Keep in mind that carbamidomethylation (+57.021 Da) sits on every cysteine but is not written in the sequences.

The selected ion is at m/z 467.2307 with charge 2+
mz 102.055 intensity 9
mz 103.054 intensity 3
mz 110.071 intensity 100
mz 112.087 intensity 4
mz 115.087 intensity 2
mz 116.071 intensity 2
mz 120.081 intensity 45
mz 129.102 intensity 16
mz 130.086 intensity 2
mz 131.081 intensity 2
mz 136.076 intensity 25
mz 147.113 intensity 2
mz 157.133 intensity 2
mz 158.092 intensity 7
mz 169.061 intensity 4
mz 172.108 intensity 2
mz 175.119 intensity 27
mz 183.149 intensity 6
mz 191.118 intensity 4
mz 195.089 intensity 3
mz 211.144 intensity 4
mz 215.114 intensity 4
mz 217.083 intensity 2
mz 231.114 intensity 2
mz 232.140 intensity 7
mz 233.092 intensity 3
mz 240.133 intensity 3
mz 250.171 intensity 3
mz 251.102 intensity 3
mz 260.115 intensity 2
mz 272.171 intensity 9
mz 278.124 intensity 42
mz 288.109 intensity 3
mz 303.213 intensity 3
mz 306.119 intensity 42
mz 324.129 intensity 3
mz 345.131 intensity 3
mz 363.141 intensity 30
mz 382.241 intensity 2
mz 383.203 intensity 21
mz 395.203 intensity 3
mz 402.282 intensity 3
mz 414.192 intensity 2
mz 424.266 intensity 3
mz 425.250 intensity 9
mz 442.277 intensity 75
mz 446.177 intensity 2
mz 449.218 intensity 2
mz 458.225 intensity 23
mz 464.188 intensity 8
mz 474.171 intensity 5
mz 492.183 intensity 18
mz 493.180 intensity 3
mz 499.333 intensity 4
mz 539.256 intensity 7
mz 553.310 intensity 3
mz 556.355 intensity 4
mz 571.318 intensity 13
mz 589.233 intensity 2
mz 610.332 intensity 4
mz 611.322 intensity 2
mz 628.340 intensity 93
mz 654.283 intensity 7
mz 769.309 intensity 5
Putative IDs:
#1 AD(-h2o)HGEPIGR - 90%
Chemical formula: C39H60N14O13 | Calculated mass: 932.4464 Da | Precursor mass error: +0.4 ppm | Bonds covered: 7 of 8
Ions assigned: 175.119 y1 +R, 232.140 y2 +G, 442.277 y4 +PI, 571.318 y5 +E, 628.340 y6 +G, 383.203 y7(2+) +H, 169.061 b2 +AD(-h2o), 306.119 b3 +H, 363.141 b4 +G, 492.183 b5 +E, 589.233 b6 +P, 158.092 y1-17, 215.114 y2-17, 424.266 y4-18, 425.250 y4-17, 553.310 y5-18, 610.332 y6-18, 288.109 b3-18, 345.131 b4-18, 474.171 b5-18, 278.124 a3, 464.188 a5, 458.225 precursor-18(2+), 183.149 internal PI-28, 195.089 internal HG, 211.144 internal PI, 324.129 internal HGE, 102.055 Imm-E, 110.071 Imm-H, 112.087 Imm-R-17

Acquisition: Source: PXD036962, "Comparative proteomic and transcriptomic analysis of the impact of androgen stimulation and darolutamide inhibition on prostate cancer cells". Organism(s): Homo sapiens. Sample conditions: strain: VCaP; material: prostate cancer cell line. Proteins were proteolysed with trypsin. The fragmentation method was HCD, and the measurements were made on Q Exactive Plus.